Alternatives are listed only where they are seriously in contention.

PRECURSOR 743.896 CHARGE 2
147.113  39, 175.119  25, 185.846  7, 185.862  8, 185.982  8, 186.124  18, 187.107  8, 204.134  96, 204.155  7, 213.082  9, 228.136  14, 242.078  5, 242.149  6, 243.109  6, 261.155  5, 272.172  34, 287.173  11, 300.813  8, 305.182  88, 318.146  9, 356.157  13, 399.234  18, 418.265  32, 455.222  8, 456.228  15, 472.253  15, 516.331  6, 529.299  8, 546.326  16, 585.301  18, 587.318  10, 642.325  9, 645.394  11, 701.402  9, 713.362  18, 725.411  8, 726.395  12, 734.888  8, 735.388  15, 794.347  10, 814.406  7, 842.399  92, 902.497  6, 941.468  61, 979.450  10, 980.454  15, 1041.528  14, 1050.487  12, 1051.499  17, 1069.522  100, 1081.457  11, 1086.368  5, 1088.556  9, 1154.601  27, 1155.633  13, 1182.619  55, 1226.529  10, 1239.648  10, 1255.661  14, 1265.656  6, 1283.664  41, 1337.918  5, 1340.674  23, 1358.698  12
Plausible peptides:
1) RLEGEGAEVQLTGK [0.99]
Intensity explained: 71% | Bond coverage: 10 of 13 | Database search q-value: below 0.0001 | Protein: Serine dehydratase-like (Sdsl, A0A6N3IN21) | Protein positions: 105-118 | Measured neutral mass: 1485.777 Da | Order not shown by the fragments: R1-E3, G4-E5
Peaks accounted for: 147.113 [y1], 186.124 [y2-H2O], 187.107 [y2-NH3], 204.134 [y2], 228.136 [internal VQ], 242.149 [internal QL], 287.173 [y3-H2O], 305.182 [y3], 399.234 [b3], 418.265 [y4], 529.299 [y5-NH3], 546.326 [y5], 585.301 [b5], 642.325 [b6], 645.394 [y6], 713.362 [b7], 734.888 [precursor-H2O++], 735.388 [precursor-NH3++], 814.406 [a8], 842.399 [b8], 902.497 [y9], 941.468 [b9], 1041.528 [a10], 1051.499 [b10-H2O], 1069.522 [b10], 1088.556 [y11], 1182.619 [b11], 1255.661 [a12], 1265.656 [b12-H2O], 1283.664 [b12], 1340.674 [b13]

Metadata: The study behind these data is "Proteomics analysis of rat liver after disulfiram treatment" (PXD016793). Organism: Rattus norvegicus. The study asks how long-term dietary disulfiram changes the liver proteome in relation to its anti-obesity effects. Male Sprague-Dawley rats were fed standard diet alone or supplemented with a low or high dose of disulfiram for 12 weeks (8 per group). Livers were analysed by label-free proteomics. Recorded for this sample: strain: Sprague-Dawley; material: liver; treatment: disulfiram; dose: 100 mg/kg body weight; medium: standard diet; time: 12 weeks. Protein cleavage by trypsin. The peptide ions were fragmented by HCD; the mass spectrometer was Q Exactive.